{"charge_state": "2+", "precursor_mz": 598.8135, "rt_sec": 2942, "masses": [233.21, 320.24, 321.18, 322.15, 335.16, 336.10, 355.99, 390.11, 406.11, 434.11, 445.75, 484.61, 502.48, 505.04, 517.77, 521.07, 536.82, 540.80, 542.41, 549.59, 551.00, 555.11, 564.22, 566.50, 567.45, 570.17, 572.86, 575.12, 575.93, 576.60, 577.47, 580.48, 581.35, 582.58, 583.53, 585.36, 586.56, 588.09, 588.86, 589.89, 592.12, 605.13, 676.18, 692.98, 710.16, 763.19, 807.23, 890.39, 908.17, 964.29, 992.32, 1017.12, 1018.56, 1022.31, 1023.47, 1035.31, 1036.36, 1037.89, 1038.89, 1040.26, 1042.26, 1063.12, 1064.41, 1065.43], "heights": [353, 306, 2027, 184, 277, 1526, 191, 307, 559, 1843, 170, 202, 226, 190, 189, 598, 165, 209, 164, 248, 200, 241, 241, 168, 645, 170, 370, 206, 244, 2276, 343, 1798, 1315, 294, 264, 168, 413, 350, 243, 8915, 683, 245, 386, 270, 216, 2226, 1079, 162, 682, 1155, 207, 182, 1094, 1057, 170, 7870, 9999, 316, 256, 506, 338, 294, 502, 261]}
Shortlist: {"[TMTpro]-ESATNTNR": "99%"}
Calculated monoisotopic mass: 1195.6118 Da; Bond coverage: 6 of 7; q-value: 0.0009; Source protein: MSL complex subunit 3B (MSL3B, P0C860)
Assigned peaks:
y3+: 390.11
a1+: 406.11
b1+: 434.11
b2+: 521.07
a3+: 564.22
y5-NH3+: 588.09
parent-H2O++: 589.89
b3+: 592.12
y5+: 605.13
y6+: 676.18
y7+: 763.19
b5+: 807.23
b6+: 908.17
b7+: 1022.31
b7+ isotope: 1023.47

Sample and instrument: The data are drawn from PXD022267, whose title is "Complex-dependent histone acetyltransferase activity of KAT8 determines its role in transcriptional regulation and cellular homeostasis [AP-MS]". Material from Homo sapiens was analysed. Conditions of this sample: strain: THP-1; material: cells, anti-FLAG immunoprecipitate; treatment: anti-FLAG pull-down; mixed bait: parental, FLAG-KANSL2, FLAG-KANSL3, FLAG-KAT8. Protein digestion was performed with trypsin. Which instrument and fragmentation? Orbitrap Fusion Lumos and CID. Expect fragment mass errors of up to 0.5 m/z.